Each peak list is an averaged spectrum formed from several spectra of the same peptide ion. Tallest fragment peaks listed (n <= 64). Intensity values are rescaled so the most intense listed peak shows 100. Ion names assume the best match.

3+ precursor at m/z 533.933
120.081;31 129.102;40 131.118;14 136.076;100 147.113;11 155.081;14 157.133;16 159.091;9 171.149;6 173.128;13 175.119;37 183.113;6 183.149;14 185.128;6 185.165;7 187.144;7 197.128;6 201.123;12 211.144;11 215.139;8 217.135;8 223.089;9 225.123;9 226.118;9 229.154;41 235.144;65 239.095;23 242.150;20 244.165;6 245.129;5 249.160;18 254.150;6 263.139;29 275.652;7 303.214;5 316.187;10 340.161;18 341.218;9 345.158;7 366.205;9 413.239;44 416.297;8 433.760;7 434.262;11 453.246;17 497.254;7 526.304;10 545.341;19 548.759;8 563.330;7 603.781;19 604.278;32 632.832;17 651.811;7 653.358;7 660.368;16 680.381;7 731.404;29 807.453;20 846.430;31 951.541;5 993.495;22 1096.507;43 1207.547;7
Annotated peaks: y1 +R 175.119, y2 +K 303.214, y3 +L 416.297, y4 +E 545.341, y5 +D 660.368, y6 +A 731.404, y6²⁺ 366.205, y7 +D 846.430, y8 +F 993.495, y8²⁺ 497.254, y9 +C 1096.507, y9²⁺ 548.759, b2 +VY 263.139, y10-NH3 1207.547, y10-H2O²⁺ 603.781, y10-NH3²⁺ 604.278, b2-H2O 245.129, a2 235.144, internal-LQ 242.150, internal-LQC 345.158, Imm-F 120.081, Imm-Y 136.076
First choice: VYLQCFDADELKR (prob. 99%)
PTMs: none | Chemical formula: C71H110N18O22S | Explained intensity: 51% | Source protein: Glycerophosphodiester phosphodiesterase, periplasmic (glpQ, P09394) | Protein positions: 205-217 | Protein's organism: Escherichia coli | Stretches of unproven order: V1-Y2, L3-Q4

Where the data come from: The material is from Escherichia coli. Fragmentation mode: HCD.